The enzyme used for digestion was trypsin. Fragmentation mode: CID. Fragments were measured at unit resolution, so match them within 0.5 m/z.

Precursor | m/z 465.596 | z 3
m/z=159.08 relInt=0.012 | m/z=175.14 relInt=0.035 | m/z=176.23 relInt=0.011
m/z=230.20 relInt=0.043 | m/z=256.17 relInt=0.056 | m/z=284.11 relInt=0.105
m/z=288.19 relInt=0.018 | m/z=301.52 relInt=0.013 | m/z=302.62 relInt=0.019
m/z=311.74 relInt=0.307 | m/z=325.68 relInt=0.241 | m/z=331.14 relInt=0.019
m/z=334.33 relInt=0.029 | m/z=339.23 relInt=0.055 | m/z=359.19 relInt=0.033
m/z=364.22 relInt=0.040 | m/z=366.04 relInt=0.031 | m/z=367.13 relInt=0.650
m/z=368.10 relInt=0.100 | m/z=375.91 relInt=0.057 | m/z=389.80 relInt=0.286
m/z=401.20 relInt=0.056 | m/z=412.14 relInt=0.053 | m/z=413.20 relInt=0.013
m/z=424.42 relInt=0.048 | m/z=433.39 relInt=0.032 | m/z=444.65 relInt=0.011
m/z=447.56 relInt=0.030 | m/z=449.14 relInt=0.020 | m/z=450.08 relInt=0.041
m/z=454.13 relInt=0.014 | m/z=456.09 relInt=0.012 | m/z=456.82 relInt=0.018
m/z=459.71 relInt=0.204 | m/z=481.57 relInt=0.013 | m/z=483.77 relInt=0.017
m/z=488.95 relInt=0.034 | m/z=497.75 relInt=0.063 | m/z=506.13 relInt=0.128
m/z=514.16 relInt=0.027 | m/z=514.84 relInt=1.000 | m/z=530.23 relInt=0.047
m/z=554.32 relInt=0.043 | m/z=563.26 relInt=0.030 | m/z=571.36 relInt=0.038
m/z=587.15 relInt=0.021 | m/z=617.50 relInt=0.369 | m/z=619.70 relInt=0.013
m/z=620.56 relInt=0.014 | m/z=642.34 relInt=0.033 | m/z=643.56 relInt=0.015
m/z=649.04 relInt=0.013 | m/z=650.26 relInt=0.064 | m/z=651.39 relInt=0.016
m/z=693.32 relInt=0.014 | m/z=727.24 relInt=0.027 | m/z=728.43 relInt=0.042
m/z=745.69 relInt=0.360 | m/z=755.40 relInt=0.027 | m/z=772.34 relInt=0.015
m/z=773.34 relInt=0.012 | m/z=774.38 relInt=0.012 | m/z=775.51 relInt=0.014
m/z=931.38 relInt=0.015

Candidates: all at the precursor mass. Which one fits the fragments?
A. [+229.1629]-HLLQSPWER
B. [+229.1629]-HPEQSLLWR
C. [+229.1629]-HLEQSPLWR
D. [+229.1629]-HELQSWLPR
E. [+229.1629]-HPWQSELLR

Pick E, [+229.1629]-HPWQSELLR. Matching b and y ions: 5 for A, 5 for B, 5 for C, 7 for D and 15 for E.

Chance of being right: 0.99
Peak identities: y8²⁺ = 514.84; b1 = 367.13; b4²⁺ = 389.80; b3²⁺ = 325.68; prec-H2O³⁺ = 459.71; y8-NH3²⁺ or y8-H2O²⁺ = 506.13; b1 iso1 = 368.10; b3 = 650.26; b6²⁺ = 497.75; y3 = 401.20; a1 = 339.23; y4 = 530.23; b7²⁺ = 554.32; y1 = 175.14; b5²⁺ = 433.39; b3 iso1 = 651.39; y7 = 931.38